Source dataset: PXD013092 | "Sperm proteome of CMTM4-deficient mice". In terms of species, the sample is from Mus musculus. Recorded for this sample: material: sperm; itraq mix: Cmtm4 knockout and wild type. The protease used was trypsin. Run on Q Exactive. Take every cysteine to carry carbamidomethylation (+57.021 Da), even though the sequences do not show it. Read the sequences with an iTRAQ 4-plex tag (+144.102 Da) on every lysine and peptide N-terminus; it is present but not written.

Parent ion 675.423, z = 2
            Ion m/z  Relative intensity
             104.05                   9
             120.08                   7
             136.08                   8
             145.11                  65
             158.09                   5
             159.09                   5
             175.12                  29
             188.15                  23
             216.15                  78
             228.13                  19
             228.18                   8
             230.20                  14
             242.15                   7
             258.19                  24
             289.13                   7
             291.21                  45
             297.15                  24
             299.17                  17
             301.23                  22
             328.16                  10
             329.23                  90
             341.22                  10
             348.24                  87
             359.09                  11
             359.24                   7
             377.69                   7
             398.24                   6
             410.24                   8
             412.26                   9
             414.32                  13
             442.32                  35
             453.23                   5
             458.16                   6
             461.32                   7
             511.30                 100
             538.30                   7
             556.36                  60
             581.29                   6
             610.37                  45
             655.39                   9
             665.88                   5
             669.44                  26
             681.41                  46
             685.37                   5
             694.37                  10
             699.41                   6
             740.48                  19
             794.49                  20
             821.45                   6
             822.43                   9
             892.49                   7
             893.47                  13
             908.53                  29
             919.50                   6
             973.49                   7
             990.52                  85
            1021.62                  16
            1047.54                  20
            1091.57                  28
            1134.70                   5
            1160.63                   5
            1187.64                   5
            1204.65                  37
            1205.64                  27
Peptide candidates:
- AIINLAVYGK | 0.99
Elemental formula: C58[13C]6H108N14[15N]2O15 | Calculated mass: 1348.8322 Da | Explained intensity: 64% | From protein: Carboxypeptidase Q (Cpq, Q9WVJ3) | Residues: 47-56
Marked peaks: 291.21 -> y1, 348.24 -> y2, 511.30 -> y3, 610.37 -> y4, 681.41 -> y5, 794.49 -> y6, 908.53 -> y7, 1021.62 -> y8, 1134.70 -> y9, 216.15 -> b1, 329.23 -> b2, 442.32 -> b3, 556.36 -> b4, 669.44 -> b5, 740.48 -> b6, 188.15 -> a1, 301.23 -> a2, 414.32 -> a3, 228.13 -> int IN, 299.17 -> int NLA, 341.22 -> int IIN, 398.24 -> int NLAV, 412.26 -> int INLA, 136.08 -> Y immonium, 145.11 -> cleaved tag